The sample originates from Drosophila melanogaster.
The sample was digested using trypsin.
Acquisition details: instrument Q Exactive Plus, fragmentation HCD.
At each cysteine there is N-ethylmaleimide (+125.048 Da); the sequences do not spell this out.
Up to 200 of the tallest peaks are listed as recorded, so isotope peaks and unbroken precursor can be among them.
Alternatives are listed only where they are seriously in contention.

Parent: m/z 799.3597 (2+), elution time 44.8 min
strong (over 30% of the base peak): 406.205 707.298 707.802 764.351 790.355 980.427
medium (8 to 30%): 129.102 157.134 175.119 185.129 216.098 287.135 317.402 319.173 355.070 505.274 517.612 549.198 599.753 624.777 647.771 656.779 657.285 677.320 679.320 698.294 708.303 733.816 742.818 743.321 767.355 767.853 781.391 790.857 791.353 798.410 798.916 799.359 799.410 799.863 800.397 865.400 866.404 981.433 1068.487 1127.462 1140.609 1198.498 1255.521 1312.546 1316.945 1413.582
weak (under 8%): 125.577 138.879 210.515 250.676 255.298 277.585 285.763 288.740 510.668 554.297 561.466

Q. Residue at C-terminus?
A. The residue is arginine (R).

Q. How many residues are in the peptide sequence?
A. A total of 17 residues.

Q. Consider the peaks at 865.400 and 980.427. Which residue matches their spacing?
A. Difference 115.027, in line with aspartate (D) (residue mass 115.027).

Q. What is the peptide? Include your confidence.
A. LATGGAM(ox)DTSGDVSGSR
Estimated probability: 99%

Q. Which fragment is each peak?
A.
707.298	y15++
790.355	precursor-H2O++
707.802	y15++ M+1
764.351	y8
406.205	y4
980.427	y10
799.359	precursor++
865.400	y9
1127.462	y11
185.129	b2
790.857	precursor-H2O++ M+1
1255.521	y13
1198.498	y12
157.134	a2
981.433	y10 M+1
791.353	precursor-H2O++ M+2
677.320	y7
743.321	y16++ M+1
216.098	internal-TGG
698.294	y15-H2O++
1312.546	y14
656.779	y14++
287.135	internal-ATGG
708.303	y15++ M+2
767.355	precursor-CH4SO++
647.771	y14-H2O++
866.404	y9 M+1
1413.582	y15
319.173	y3
733.816	y16-H2O++
799.863	precursor++ M+1
599.753	y12++
742.818	y16++
505.274	y5
657.285	y14++ M+1
175.119	y1
624.777	y14-CH4SO++
767.853	precursor-CH4SO++ M+1
554.297	b7-CH4SO